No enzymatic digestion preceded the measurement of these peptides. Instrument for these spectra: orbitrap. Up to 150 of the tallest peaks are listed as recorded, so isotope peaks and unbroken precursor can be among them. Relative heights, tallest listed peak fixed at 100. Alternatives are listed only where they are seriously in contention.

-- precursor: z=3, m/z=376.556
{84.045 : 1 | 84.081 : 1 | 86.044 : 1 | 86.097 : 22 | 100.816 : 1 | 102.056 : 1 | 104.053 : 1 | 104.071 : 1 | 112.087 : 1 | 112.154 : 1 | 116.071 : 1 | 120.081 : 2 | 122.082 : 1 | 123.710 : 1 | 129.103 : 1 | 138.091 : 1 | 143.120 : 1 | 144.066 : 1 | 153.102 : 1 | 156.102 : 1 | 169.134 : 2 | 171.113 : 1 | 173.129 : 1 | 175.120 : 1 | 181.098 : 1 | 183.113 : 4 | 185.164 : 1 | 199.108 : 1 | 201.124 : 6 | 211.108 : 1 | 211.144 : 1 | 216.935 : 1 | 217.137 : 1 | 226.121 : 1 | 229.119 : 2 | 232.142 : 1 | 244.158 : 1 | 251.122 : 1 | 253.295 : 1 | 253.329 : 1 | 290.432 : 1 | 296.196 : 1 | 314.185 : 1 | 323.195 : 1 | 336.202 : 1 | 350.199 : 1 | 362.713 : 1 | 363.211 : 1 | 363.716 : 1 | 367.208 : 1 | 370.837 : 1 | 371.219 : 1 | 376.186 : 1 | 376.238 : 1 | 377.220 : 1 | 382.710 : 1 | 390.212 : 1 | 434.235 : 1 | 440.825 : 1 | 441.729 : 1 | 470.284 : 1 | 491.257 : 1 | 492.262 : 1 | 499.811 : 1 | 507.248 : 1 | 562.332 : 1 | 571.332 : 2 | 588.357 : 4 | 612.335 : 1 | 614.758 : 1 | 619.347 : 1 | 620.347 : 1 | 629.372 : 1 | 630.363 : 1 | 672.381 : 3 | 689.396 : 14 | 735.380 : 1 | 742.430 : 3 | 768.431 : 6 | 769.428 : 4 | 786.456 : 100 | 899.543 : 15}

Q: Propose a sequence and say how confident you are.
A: EVIPTTVRGR
ID confidence: 0.99

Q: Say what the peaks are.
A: 175.120 -> y1, 232.142 -> y2, 244.158 -> y4++, 588.357 -> y5, 689.396 -> y6, 786.456 -> y7, 899.543 -> y8, 499.811 -> y9++, 229.119 -> b2, 371.219 -> y3-NH3, 470.284 -> y4-NH3, 571.332 -> y5-NH3, 672.381 -> y6-NH3, 336.202 -> y6-H2O++, 211.108 -> b2-H2O, 102.056 -> a1, 201.124 -> a2, 171.113 -> internal-PT-CO, 181.098 -> internal-PT-H2O, 199.108 -> internal-PT, 211.144 -> internal-IP, 84.045 -> immonium E-H2O, 86.097 -> immonium L/I, 112.087 -> immonium R-NH3

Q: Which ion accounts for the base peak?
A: The ion y7 gives the peak at m/z 786.456; it corresponds to the last 7 residues (PTTVRGR), charge 1+.